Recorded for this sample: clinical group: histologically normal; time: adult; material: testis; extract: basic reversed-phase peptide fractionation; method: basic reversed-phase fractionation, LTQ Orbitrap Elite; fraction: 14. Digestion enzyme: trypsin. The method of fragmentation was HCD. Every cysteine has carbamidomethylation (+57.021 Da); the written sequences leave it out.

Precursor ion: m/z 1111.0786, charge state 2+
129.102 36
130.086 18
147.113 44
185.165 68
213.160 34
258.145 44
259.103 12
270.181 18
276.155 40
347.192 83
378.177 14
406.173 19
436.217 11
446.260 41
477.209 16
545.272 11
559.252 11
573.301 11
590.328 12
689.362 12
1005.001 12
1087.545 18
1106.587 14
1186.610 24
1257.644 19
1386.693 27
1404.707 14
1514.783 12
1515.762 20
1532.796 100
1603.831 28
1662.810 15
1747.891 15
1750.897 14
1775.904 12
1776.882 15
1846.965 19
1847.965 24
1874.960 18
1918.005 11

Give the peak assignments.
147.11 is y1 +K, 276.16 is y2 +E, 347.19 is y3 +A, 446.26 is y4 +V, 1106.59 is y9, 1532.80 is y13, 1603.83 is y14 +A, 1750.90 is y15 +F, 1005.00 is y18++ +GSN, 213.16 is b2 +VI, 270.18 is b3 +G, 689.36 is b7, 1386.69 is b13, 1662.81 is b15 +EF, 1775.90 is b16 +L, 1874.96 is b17 +V, 129.10 is y1-H2O, 130.09 is y1-NH3, 258.15 is y2-H2O, 1514.78 is y13-H2O, 185.17 is a2, 1747.89 is a16, 1846.97 is a17, 259.10 is int. GSN, 406.17 is int. GSNF, 1847.97 is a17 M+1

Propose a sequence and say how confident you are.
VIGSNFAPTVERDEFLVAEK, 0.99

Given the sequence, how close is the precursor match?
The calculated m/z equals 1111.0786; accordingly, the error equals 0.0 ppm.

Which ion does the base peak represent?
The ion y13 accounts for m/z 1532.796: the last 13 residues (PTVERDEFLVAEK), charge 1+.

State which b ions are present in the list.
b2, b3, b7, b13, b15, b16 and b17.